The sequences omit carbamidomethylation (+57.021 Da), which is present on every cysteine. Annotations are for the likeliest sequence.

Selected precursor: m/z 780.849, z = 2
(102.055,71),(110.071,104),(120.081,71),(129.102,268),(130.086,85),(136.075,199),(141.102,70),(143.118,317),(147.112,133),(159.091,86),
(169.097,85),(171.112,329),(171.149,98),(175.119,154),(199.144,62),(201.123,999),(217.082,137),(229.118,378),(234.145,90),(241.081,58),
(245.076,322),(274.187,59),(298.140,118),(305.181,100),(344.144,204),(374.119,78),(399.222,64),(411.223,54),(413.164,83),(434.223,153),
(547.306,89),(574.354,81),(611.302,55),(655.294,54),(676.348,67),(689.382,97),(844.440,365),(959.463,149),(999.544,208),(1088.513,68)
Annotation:
147.112	y1
234.145	y2
305.181	y3
434.223	y4
547.306	y5
676.348	y6
844.440	y8
959.463	y9
1088.513	y10
229.118	b2
344.144	b3
129.102	y1-H2O
130.086	y1-NH3
201.123	a2
141.102	int PA-CO
169.097	int PA
217.082	int DE-CO
245.076	int DE
298.140	int PAE
374.119	int DEE
411.223	int PAEI
413.164	int EDPA
611.302	int PAEIEA
102.055	E immonium
Potential peptides:
1. DLDEEDPAEIEASK (confident, 99%)
Modified residues: none
Elemental formula: C64H101N15O30
Calculated mass: 1559.6839 Da
Explained intensity: 67%
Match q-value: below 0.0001
Species: Bordetella bronchiseptica
Order taken from the database: D1-L2, P7-A8

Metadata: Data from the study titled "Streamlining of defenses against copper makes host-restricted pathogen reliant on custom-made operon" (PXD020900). The sample was obtained from Bordetella bronchiseptica. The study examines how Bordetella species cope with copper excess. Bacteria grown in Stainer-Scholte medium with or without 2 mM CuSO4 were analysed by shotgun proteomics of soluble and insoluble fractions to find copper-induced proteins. The proteins underwent trypsin digestion. The mass spectrometer was Q Exactive.